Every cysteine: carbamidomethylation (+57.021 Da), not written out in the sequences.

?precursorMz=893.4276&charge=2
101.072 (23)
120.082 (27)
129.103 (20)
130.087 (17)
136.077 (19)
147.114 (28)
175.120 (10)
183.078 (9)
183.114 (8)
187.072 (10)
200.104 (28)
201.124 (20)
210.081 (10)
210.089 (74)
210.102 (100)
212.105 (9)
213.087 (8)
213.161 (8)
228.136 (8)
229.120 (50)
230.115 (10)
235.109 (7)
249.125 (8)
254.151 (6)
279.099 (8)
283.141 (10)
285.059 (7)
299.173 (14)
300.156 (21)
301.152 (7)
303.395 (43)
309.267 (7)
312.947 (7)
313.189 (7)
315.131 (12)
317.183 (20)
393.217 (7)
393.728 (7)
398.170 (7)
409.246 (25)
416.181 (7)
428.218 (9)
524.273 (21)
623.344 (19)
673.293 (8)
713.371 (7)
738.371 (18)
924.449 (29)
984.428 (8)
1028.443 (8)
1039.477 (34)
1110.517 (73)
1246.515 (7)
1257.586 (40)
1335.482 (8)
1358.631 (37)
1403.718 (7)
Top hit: LDAQTFADWDVDYVK [almost certain, 99%]
Formula: C82H116N18O27 | Calculated mass: 1784.8257 Da | Error: +8.3 ppm | Matched intensity: 60% | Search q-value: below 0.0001 | Source protein: Alpha-galactosidase (CT24026, Q7K127) | Protein positions: 147-161 | Taxon: Drosophila melanogaster
Labelled peaks:
Imm-Q: 101.072
Imm-F: 120.082
y1-18: 129.103
y1-17: 130.087
Imm-Y: 136.077
y1: 147.114
DA internal: 187.072
AQ internal: 200.104
a2: 201.124
QT-18 internal: 212.105
b2: 229.120
QT internal: 230.115
TF internal: 249.125
DY internal: 279.099
AQT-18 internal: 283.141
b3: 300.156
AQT internal: 301.152
DAQ internal: 315.131
y3: 409.246
DAQT internal: 416.181
b4: 428.218
y4: 524.273
y5: 623.344
y6: 738.371
y7: 924.449
y8: 1039.477
y9: 1110.517
y10: 1257.586
y11: 1358.631

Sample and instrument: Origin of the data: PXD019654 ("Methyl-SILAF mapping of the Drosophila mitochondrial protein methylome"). Organism of origin: Drosophila melanogaster. The proteins were cleaved with trypsin. Method used for fragmentation: HCD.